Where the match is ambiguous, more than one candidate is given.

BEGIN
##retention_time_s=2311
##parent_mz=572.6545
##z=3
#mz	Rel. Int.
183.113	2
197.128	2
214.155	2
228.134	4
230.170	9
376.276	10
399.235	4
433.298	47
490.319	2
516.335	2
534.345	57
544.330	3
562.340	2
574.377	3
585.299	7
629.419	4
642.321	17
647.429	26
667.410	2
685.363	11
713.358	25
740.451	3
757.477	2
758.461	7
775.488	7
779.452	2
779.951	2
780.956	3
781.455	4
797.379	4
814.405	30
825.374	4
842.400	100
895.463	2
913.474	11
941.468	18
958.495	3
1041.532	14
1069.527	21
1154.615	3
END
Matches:
* RLEGEGAEVQLTGK[+229.1629]	0.99
PTMs: a TMT 6/10/11-plex tag on K14
Monoisotopic mass: 1714.9417 Da
Precursor mass error: +0.0 ppm
Backbone bonds with an ion: 10 of 13
Protein match: Serine dehydratase-like (Sdsl, Q8R238)
Location: 105-118
Taxon: Mus musculus
Measured neutral mass: 1714.942 Da
Peak labels: 842.400 [b_8], 534.345 [y_3], 433.298 [y_2], 814.405 [a_8], 647.429 [y_4], 713.358 [b_7], 1069.527 [b_10], 941.468 [b_9], 642.321 [b_6], 1041.532 [a_10], 913.474 [a_9], 685.363 [a_7], 376.276 [y_1], 230.170 [tag ion], 758.461 [y_5-NH3], 775.488 [y_5], 585.299 [b_5], 399.235 [b_3], 629.419 [y_4-H2O], 825.374 [b_8-NH3], 228.134 [VQ internal], 516.335 [y_3-H2O], 757.477 [y_5-H2O]

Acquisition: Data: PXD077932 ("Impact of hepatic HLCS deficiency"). Source organism: Mus musculus. Sample details: run type: fraction series; material: liver; genotype: Hlcs floxed; time: 24 h fasted; tmt mix: eGFP-injected control and iCre-injected Hlcs liver knockout; fraction: 9. Digestion: trypsin. Acquired on Orbitrap Fusion Lumos with HCD.